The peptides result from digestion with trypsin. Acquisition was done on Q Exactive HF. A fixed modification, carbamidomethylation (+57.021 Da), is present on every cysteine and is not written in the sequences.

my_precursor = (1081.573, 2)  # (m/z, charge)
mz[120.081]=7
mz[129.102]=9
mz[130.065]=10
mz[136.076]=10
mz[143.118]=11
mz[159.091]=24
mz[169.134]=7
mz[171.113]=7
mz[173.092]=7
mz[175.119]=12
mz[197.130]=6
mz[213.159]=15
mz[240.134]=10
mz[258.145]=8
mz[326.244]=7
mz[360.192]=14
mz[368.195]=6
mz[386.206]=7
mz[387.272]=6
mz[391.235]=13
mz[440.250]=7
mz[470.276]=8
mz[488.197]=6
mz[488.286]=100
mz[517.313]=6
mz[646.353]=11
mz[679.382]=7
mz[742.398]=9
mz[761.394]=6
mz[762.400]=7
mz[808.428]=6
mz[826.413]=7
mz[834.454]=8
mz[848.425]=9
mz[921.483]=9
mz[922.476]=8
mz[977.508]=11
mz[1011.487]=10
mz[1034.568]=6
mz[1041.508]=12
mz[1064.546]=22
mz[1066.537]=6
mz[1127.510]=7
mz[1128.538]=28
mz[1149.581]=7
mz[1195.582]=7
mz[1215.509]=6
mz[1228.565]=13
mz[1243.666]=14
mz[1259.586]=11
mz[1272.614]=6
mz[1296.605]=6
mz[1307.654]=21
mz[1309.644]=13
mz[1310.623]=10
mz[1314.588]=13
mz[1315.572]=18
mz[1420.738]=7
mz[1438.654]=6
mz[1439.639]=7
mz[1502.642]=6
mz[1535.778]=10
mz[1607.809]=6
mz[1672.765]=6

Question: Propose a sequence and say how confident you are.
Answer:
1. VLLETADLGTDLSGIM(ox)TLQR (confidence 99%)

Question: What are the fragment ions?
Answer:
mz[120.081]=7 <?>
mz[129.102]=9 <?>
mz[130.065]=10 <?>
mz[136.076]=10 <?>
mz[143.118]=11 <?>
mz[159.091]=24 <?>
mz[169.134]=7 <?>
mz[171.113]=7 <?>
mz[173.092]=7 <?>
mz[175.119]=12 <y1>
mz[197.130]=6 <?>
mz[213.159]=15 <b2>
mz[240.134]=10 <?>
mz[258.145]=8 <?>
mz[326.244]=7 <b3>
mz[360.192]=14 <?>
mz[368.195]=6 <?>
mz[386.206]=7 <?>
mz[387.272]=6 <?>
mz[391.235]=13 <?>
mz[440.250]=7 <?>
mz[470.276]=8 <?>
mz[488.197]=6 <?>
mz[488.286]=100 <?>
mz[517.313]=6 <y4>
mz[646.353]=11 <?>
mz[679.382]=7 <?>
mz[742.398]=9 <b7>
mz[761.394]=6 <?>
mz[762.400]=7 <?>
mz[808.428]=6 <?>
mz[826.413]=7 <?>
mz[834.454]=8 <y7>
mz[848.425]=9 <?>
mz[921.483]=9 <y8>
mz[922.476]=8 <?>
mz[977.508]=11 <?>
mz[1011.487]=10 <?>
mz[1034.568]=6 <y9>
mz[1041.508]=12 <?>
mz[1064.546]=22 <?>
mz[1066.537]=6 <?>
mz[1127.510]=7 <?>
mz[1128.538]=28 <?>
mz[1149.581]=7 <y10>
mz[1195.582]=7 <?>
mz[1215.509]=6 <?>
mz[1228.565]=13 <?>
mz[1243.666]=14 <y12-CH4SO>
mz[1259.586]=11 <?>
mz[1272.614]=6 <?>
mz[1296.605]=6 <?>
mz[1307.654]=21 <y12>
mz[1309.644]=13 <?>
mz[1310.623]=10 <?>
mz[1314.588]=13 <?>
mz[1315.572]=18 <?>
mz[1420.738]=7 <y13>
mz[1438.654]=6 <?>
mz[1439.639]=7 <?>
mz[1502.642]=6 <?>
mz[1535.778]=10 <y14>
mz[1607.809]=6 <?>
mz[1672.765]=6 <?>

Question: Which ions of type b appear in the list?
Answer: b2, b3 and b7.

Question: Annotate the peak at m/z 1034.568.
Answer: The ion y9 accounts for m/z 1034.568: the last 9 residues (LSGIMTLQR), charge 1+.